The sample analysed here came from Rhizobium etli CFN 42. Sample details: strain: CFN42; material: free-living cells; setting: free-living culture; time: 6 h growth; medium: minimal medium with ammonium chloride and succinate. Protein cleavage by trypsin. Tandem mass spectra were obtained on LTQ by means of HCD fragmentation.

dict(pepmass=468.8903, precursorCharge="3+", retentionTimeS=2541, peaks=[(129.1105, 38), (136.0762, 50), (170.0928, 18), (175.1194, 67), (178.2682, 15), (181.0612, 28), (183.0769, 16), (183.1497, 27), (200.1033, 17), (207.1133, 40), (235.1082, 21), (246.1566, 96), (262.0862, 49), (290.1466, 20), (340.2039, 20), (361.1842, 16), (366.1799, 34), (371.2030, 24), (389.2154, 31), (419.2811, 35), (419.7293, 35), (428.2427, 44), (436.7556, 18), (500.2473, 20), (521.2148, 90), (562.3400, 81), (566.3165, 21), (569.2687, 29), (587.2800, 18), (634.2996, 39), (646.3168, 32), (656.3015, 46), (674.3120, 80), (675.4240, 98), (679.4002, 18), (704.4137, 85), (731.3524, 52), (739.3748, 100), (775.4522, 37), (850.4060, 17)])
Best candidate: RVDESSPIC[Carbamidomethyl]DAR (prob. 99%)
PTMs: carbamidomethylation on C9; Cleavages seen: 9 of 11; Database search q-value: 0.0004; Source protein: Pilus assembly secretion ATP-binding protein (cpaF, Q2KDQ4); Location: 191-202; Residues the ladder does not order: R1-D3
Fragment assignments:
- 246.1566: y(2)
- 521.2148: y(4)
- 674.3120: b(6)
- 175.1194: y(1)
- 731.3524: y(6)
- 656.3015: b(6)-H2O
- 634.2996: y(5)
- 366.1799: y(6)(2+)
- 646.3168: a(6)
- 569.2687: b(5)-H2O
- 371.2030: b(3)
- 500.2473: b(4)
- 587.2800: b(5)
- 361.1842: y(3)